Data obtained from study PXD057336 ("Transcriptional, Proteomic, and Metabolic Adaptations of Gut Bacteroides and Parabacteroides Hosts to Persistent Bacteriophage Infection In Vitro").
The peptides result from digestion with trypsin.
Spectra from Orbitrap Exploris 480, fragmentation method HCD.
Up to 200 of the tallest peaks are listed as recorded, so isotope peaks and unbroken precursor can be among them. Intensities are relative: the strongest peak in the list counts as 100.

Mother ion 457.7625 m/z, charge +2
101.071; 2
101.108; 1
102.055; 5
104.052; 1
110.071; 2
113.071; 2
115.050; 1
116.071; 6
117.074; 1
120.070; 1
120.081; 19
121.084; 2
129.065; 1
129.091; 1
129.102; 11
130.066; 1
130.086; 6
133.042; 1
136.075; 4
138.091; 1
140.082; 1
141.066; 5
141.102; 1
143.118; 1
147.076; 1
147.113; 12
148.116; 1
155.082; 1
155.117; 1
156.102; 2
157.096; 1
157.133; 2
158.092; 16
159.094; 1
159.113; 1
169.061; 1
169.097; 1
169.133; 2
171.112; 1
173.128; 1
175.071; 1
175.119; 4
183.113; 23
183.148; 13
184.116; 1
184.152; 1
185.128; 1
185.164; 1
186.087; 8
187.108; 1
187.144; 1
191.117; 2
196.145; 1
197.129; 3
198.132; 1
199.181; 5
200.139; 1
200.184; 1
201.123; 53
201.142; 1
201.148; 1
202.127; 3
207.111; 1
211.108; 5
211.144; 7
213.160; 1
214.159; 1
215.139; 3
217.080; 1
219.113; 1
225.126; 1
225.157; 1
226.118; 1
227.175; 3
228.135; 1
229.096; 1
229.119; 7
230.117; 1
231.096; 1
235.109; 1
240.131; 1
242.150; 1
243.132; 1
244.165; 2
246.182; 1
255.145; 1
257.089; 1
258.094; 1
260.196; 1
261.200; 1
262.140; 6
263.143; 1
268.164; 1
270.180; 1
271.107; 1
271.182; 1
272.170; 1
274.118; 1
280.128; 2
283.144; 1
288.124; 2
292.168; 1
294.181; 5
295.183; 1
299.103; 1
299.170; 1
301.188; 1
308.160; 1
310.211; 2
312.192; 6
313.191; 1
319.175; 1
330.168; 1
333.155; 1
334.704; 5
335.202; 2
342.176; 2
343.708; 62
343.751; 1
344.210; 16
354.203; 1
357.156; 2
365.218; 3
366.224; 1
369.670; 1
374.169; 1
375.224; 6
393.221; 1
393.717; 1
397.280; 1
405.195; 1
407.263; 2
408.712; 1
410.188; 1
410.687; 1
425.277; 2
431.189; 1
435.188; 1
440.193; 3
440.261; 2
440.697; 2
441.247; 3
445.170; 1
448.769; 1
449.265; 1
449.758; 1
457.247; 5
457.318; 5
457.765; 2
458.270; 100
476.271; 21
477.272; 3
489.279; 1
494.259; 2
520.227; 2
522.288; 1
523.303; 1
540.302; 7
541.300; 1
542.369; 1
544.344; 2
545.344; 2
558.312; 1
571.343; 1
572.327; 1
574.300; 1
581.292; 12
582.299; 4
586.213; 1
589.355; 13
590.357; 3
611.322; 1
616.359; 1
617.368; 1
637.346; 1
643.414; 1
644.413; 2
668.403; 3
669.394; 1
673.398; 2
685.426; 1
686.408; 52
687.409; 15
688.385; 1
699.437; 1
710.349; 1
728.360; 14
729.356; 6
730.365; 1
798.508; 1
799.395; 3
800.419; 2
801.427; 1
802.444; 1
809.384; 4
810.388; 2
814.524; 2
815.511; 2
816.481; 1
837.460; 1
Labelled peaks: 147.113 -> y1; 262.140 -> y2; 375.224 -> y3; 476.271 -> y4; 589.355 -> y5; 686.408 -> y6; 343.708 -> y6++; 229.119 -> b2; 540.302 -> b5; 129.102 -> y1-H2O; 130.086 -> y1-NH3; 571.343 -> y5-H2O; 572.327 -> y5-NH3; 668.403 -> y6-H2O; 334.704 -> y6-H2O++; 211.108 -> b2-H2O; 308.160 -> b3-H2O; 522.288 -> b5-H2O; 102.055 -> a1; 201.123 -> a2; 457.765 -> precursor++; 169.133 -> internal VP-CO; 183.148 -> internal PL-CO; 187.144 -> internal LT-CO; 197.129 -> internal VP; 211.144 -> internal PL; 215.139 -> internal LT; 310.211 -> internal VPL; 312.192 -> internal PLT; 330.168 -> internal TLD; 425.277 -> internal PLTL; 101.108 -> immonium K; 148.116 -> y1 isotope; 184.152 -> internal PL-CO isotope; 202.127 -> a2 isotope; 263.143 -> y2 isotope; 335.202 -> y6-H2O++ isotope; 344.210 -> y6++ isotope; 477.272 -> y4 isotope; 541.300 -> b5 isotope; 590.357 -> y5 isotope; 687.409 -> y6 isotope
Ranked matches:
  EVPLTLDK (0.99)
Modifications: none | Chemical formula: C41H71N9O14 | Calculated monoisotopic mass: 913.5120 Da | Precursor mass error: -1.7 ppm | Share of listed intensity explained: 47% | Backbone bonds with an ion: 6 of 7 | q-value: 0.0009 | Precursor neutral mass: 913.510 Da
Probable second peptide in the scan: NAFSEAFK/2 at m/z 457.22, with 186.087 -> b2; 294.181 -> y2; 333.155 -> b3; 365.218 -> y3; 494.259 -> y4; 581.292 -> y5; 728.360 -> y6; 799.395 -> y7